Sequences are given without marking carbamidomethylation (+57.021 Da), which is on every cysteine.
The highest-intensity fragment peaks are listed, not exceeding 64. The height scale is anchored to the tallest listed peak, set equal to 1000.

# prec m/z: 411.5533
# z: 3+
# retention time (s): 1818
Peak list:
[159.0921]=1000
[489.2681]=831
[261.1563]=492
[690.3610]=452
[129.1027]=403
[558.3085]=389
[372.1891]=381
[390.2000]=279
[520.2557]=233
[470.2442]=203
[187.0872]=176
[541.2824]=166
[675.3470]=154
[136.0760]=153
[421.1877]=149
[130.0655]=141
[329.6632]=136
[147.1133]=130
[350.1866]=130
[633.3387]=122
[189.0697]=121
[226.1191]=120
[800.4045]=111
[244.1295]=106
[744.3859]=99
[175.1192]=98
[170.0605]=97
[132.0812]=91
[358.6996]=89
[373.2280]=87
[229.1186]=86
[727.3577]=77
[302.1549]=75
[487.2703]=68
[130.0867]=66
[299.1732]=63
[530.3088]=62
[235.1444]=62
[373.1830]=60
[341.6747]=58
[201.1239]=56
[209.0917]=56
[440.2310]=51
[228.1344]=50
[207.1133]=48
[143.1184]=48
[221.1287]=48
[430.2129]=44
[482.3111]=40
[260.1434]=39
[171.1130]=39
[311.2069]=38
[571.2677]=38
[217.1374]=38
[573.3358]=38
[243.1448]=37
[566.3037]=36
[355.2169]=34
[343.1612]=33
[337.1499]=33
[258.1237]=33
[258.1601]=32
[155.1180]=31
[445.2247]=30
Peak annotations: y_1 +K = 147.11; y_2 +N = 261.16; y_3 +E = 390.20; y_4 +V = 489.27; y_5 +W = 675.35; b_2 +KM = 260.14; b_3 +I = 373.23; b_4 +N = 487.27; b_5 +A = 558.31; b_6 +W = 744.39; y_1-H2O = 129.10; y_1-NH3 = 130.09; y_2-H2O = 243.14; y_2-NH3 = 244.13; y_3-H2O = 372.19; y_3-NH3++ = 187.09; y_5-NH3++ = 329.66; b_3-H2O = 355.22; b_4-NH3 = 470.24; b_5-NH3 = 541.28; b_6-NH3 = 727.36; int. VE-CO = 201.12; int. IN = 228.13; int. VE = 229.12; int. AW = 258.12; int. INA = 299.17; int. VEN = 343.16; int. MINA = 430.21; Imm-W = 159.09
Top candidate: KMINAWVENK (confidence 0.99)
Elemental formula: C55H89N15O15S; Precursor mass error: -0.2 ppm; Share of listed intensity explained: 65%; Measured neutral mass: 1231.638 Da; Stretches of unproven order: K1-M2

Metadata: The biological source of the sample is Homo sapiens. Tandem mass spectra were obtained by HCD.